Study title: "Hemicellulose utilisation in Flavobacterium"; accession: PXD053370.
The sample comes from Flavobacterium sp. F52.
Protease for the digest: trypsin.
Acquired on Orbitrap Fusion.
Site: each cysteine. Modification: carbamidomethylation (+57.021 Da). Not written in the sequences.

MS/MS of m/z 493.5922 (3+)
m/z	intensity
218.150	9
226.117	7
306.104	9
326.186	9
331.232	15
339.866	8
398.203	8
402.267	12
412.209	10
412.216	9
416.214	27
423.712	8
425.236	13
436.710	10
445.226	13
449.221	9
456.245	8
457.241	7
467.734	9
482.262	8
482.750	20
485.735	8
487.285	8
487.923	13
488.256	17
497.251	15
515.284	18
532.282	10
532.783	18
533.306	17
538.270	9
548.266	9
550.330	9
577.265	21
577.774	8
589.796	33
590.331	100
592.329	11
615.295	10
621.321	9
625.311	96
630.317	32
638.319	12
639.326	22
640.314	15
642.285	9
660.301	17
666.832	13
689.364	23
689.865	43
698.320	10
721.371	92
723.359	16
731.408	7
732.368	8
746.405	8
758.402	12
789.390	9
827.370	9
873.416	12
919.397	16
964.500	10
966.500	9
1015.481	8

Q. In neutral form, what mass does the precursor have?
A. Applying (m/z − 1.00728) × 3 yields 1477.755 Da.

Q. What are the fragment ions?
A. 218.150 [y2]; 331.232 [y3]; 402.267 [y4]; 533.306 [y5]; 590.331 [y6]; 721.371 [y7]; 425.236 [y8^2+]; 964.500 [y9]; 482.750 [y9^2+]; 532.282 [y10^2+]; 589.796 [y11^2+]; 625.311 [y12^2+]; 689.364 [y13^2+]; 416.214 [b4]; 515.284 [b5]; 630.317 [b6]; 758.402 [b7]; 445.226 [b8^2+]; 666.832 [b13^2+]; 398.203 [b4-18]; 436.710 [b8-17^2+]; 487.285 [a5]; 487.923 [parent-17^3+]; 488.256 [parent-17^3+ M+1]

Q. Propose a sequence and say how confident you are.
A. {"TKADVDKMGMALAK": "99%"}

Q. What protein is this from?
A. Elongation factor G (fusA, A0AA94F027, Flavobacterium columnare), residues 435 to 448; it is shared, with other genes numbering 1.

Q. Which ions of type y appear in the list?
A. y2, y3, y4, y5, y6, y7, y8, y9, y10, y11, y12 and y13.

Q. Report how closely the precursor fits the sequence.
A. Referenced to the computed m/z of 493.5950, the error is -5.7 ppm.

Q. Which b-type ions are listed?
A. b4, b5, b6, b7, b8 and b13.